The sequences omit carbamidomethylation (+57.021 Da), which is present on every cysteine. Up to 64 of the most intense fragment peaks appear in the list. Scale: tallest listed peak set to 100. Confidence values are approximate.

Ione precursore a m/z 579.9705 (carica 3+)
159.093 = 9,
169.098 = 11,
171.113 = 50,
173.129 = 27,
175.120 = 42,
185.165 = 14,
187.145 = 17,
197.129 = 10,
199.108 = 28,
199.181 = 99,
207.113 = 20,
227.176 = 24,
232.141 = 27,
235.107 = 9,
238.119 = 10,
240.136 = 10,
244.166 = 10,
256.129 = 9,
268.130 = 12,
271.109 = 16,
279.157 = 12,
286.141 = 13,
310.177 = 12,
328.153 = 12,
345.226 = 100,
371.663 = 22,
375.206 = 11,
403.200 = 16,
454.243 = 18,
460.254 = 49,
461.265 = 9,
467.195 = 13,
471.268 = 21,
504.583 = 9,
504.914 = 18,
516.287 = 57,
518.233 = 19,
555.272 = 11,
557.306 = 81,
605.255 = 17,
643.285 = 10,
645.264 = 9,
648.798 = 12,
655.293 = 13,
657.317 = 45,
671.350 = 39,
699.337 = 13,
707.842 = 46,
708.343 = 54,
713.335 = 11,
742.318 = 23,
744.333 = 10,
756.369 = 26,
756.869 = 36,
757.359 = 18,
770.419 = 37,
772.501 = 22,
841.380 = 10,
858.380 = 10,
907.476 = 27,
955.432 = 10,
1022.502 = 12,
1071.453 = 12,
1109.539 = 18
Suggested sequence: ILPTGFSDHVNPDGIR (prob. 99%)
Modified residues: none
Calculated mass: 1736.8846 Da
Mass error: +2.9 ppm
Explained intensity: 64%
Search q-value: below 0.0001
Taxon: Bombyx mori
Order not fixed by the main ion series: G5-F6, G14-I15
Assigned peaks:
GI internal: 171.11
y1: 175.12
PT internal: 199.11
a2: 199.18
FS-CO internal: 207.11
b2: 227.18
FS internal: 235.11
PTG-H2O internal: 238.12
PTG internal: 256.13
y5 2+: 279.16
DGI internal: 286.14
y3: 345.23
PTGF internal: 403.20
y8 2+: 454.24
y4: 460.25
y14 3+: 504.58
y10 2+: 555.27
y5: 557.31
PTGFSD internal: 605.26
y12 2+: 657.32
y6: 671.35
y13 2+: 707.84
y13 2+ isotope: 708.34
y14 2+: 756.37
y14 2+ isotope: 756.87
y7: 770.42
y8: 907.48
y9: 1022.50
y10: 1109.54

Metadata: Sample origin: Bombyx mori. Experimental condition: material: whole animal; time: pupa, day 3 post-pupation; stage: pupa. The sample was digested using trypsin. The fragmentation method was HCD, and the measurements were made on Orbitrap Exploris 480.